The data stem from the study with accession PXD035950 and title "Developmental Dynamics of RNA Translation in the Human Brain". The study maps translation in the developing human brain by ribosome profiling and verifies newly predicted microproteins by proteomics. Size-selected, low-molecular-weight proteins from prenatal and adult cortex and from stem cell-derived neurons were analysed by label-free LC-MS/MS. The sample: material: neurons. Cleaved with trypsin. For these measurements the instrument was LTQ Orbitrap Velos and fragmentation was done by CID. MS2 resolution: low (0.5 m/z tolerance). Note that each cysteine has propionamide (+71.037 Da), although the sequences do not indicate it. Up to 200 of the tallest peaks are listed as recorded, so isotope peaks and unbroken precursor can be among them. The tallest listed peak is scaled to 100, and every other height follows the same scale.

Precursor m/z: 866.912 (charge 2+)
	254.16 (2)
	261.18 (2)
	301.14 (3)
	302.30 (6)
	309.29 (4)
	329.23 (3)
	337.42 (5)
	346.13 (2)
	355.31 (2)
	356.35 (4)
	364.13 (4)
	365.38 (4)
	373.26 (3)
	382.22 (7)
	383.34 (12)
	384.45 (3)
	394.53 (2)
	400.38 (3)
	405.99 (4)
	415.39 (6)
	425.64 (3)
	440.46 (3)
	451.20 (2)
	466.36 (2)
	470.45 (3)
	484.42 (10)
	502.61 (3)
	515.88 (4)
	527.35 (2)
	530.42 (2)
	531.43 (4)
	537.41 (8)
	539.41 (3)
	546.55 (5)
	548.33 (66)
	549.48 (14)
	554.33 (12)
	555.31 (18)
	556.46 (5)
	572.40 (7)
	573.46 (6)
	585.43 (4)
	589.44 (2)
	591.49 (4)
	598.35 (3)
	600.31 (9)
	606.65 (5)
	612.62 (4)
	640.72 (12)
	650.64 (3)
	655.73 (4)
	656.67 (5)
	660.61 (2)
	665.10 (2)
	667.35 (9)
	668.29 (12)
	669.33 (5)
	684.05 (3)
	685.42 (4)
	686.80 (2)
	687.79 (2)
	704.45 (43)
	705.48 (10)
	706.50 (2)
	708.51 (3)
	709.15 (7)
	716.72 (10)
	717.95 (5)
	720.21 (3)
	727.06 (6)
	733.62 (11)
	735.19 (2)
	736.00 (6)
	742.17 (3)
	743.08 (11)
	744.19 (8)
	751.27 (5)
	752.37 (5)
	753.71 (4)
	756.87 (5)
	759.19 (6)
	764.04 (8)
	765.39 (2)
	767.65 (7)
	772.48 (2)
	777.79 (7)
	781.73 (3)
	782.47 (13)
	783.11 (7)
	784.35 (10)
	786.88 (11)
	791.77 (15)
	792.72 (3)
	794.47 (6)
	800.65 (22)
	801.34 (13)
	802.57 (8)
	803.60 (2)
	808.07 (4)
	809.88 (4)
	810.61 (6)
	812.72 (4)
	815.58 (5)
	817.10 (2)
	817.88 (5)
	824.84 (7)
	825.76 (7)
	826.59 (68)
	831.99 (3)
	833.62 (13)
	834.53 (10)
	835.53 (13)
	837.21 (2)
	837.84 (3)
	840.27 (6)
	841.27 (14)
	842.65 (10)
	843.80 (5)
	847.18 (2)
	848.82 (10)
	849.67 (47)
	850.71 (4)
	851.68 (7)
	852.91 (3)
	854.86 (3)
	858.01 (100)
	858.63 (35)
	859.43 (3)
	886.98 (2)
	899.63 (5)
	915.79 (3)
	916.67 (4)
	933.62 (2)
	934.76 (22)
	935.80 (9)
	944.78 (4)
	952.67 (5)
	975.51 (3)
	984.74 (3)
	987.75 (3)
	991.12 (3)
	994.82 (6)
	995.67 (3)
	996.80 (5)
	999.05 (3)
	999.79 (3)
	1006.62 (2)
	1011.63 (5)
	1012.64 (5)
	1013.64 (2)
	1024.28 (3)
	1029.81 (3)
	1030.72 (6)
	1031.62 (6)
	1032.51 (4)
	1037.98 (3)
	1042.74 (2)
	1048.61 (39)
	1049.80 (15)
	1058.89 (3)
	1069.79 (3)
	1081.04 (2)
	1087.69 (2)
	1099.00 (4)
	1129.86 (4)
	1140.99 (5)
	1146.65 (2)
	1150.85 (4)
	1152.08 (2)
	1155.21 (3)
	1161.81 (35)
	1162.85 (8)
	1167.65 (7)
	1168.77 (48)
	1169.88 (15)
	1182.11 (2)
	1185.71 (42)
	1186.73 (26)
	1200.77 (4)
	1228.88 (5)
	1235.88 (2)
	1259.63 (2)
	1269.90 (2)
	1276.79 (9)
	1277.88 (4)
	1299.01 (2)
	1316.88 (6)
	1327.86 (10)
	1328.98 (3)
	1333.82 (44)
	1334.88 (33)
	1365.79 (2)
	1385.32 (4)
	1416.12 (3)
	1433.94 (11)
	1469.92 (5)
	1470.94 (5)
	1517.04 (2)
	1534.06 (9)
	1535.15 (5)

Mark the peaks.
| m/z | ion |
|---|---|
| 383.34 | b(4)-NH3 |
| 384.45 | b(4)-NH3 13C |
| 400.38 | b(4) |
| 440.46 | b(5)-NH3 |
| 548.33 | y(5) |
| 549.48 | y(5) 13C |
| 554.33 | b(6)-H2O |
| 555.31 | b(6)-NH3 |
| 556.46 | b(6)-NH3 13C |
| 572.40 | b(6) |
| 667.35 | b(7)-H2O or y(12)^2 |
| 668.29 | b(7)-NH3 |
| 669.33 | b(7)-NH3 13C |
| 685.42 | b(7) |
| 704.45 | y(6) |
| 705.48 | y(6) 13C |
| 782.47 | b(8)-NH3 |
| 800.65 | b(15)^2 |
| 833.62 | y(7) |
| 858.01 | prec-H2O^2 |
| 934.76 | y(8) |
| 935.80 | y(8) 13C |
| 1011.63 | b(10)-H2O |
| 1012.64 | b(10)-NH3 |
| 1013.64 | b(10)-NH3 13C |
| 1048.61 | y(9) |
| 1049.80 | y(9) 13C |
| 1161.81 | y(10) |
| 1162.85 | y(10) 13C |
| 1168.77 | b(11)-NH3 |
| 1169.88 | b(11)-NH3 13C |
| 1185.71 | b(11) |
| 1186.73 | b(11) 13C |
| 1276.79 | y(11) |
| 1277.88 | y(11) 13C |
| 1333.82 | y(12) |
| 1334.88 | y(12) 13C |
| 1534.06 | y(14) |
| 1535.15 | y(14) 13C |

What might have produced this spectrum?
QATVGDINTERPGM[Oxidation]LD
Est. probability: 0.85
Alternatives: QATVGDINTERP[Oxidation]GMLD (0.10)
Localization is not certain.

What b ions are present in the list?
b4, b6, b7, b11 and b15.

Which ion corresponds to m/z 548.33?
m/z 548.33, ion y(5), the last 5 residues (PGMLD), charge 1+.